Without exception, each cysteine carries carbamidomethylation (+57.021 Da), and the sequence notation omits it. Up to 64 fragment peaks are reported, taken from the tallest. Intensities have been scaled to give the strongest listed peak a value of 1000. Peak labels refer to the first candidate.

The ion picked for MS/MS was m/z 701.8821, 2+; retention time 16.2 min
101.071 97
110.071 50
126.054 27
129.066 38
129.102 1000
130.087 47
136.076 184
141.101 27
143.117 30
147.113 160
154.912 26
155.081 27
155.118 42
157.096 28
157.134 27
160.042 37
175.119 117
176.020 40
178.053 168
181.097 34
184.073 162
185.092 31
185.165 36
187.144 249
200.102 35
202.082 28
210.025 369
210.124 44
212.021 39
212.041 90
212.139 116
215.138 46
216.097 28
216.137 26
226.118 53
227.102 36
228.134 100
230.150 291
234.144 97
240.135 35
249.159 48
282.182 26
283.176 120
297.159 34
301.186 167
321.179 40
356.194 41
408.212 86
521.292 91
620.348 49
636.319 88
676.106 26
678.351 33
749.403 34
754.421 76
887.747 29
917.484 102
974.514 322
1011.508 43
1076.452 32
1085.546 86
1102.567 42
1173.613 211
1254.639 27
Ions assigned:
  101.071 Imm-Q
  129.102 y1-H2O
  130.087 y1-NH3
  147.113 y1
  212.139 b2-H2O
  216.137 y2-H2O
  226.118 int. GPA
  230.150 b2
  234.144 y2
  282.182 int. PAI
  283.176 b3-H2O
  301.186 b3
  321.179 y3
  408.212 y4
  521.292 y5
  636.319 y6
  749.403 y7
  917.484 y9
  974.514 y10
  1085.546 y11-NH3
  1102.567 y11
  1173.613 y12
Suggested sequence: TKAQGPAIDLSSSK (firm, 99%)
Modifications: none
Monoisotopic mass: 1401.7464 Da
Bonds covered: 11 of 13
Protein match: Formin-like protein 2 (FMNL2, Q96PY5)
Location: 667-680
Taxon: Homo sapiens
Precursor neutral mass: 1401.750 Da
Order not fixed by the main ion series: T1-K2, P6-A7

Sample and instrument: Source species: Homo sapiens. Conditions of this sample: run type: fraction series; material: post-mortem brain tissue; clinical group: dementia; fraction: ERLIC fraction 06. The digesting enzyme was trypsin. Which fragmentation method? HCD.